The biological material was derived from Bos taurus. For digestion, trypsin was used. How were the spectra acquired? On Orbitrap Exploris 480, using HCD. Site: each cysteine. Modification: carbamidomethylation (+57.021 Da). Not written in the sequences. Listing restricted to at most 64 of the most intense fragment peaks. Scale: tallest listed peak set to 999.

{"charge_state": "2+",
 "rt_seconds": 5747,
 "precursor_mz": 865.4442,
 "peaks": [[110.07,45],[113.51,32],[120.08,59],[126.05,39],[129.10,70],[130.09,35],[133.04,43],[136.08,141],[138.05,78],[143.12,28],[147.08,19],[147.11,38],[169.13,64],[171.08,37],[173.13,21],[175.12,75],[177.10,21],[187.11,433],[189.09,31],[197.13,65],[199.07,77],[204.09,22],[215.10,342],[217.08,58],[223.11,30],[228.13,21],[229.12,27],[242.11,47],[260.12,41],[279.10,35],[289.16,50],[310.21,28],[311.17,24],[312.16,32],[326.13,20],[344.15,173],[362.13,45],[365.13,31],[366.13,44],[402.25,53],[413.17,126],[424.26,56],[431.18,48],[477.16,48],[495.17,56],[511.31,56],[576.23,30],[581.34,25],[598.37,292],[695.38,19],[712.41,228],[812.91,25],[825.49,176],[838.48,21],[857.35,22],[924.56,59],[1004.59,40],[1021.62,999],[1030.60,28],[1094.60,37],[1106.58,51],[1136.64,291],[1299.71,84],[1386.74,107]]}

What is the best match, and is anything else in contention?
1) DVESYDPVLNPVLNR (near certain)

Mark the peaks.
136.08 [immonium Y], 169.13 [int PV-CO], 175.12 [y1], 187.11 [a2], 189.09 [int ES-CO], 197.13 [int PV], 199.07 [int ES-H2O], 215.10 [b2], 217.08 [int ES], 228.13 [int LN], 229.12 [int VE], 279.10 [int YD], 289.16 [y2], 310.21 [int PVL], 311.17 [int NPV], 312.16 [int DPV], 326.13 [b3-H2O], 344.15 [b3], 366.13 [int SYD], 402.25 [y3], 413.17 [b4-H2O], 424.26 [int PVLN], 431.18 [b4], 495.17 [int ESYD], 511.31 [y9++], 576.23 [b5-H2O], 581.34 [y5-NH3], 598.37 [y5], 695.38 [y6-NH3], 712.41 [y6], 825.49 [y7], 924.56 [y8], 1004.59 [y9-NH3], 1021.62 [y9], 1136.64 [y10], 1299.71 [y11], 1386.74 [y12]

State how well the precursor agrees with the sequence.
Theoretical m/z = 865.4414, thus error = +3.2 ppm.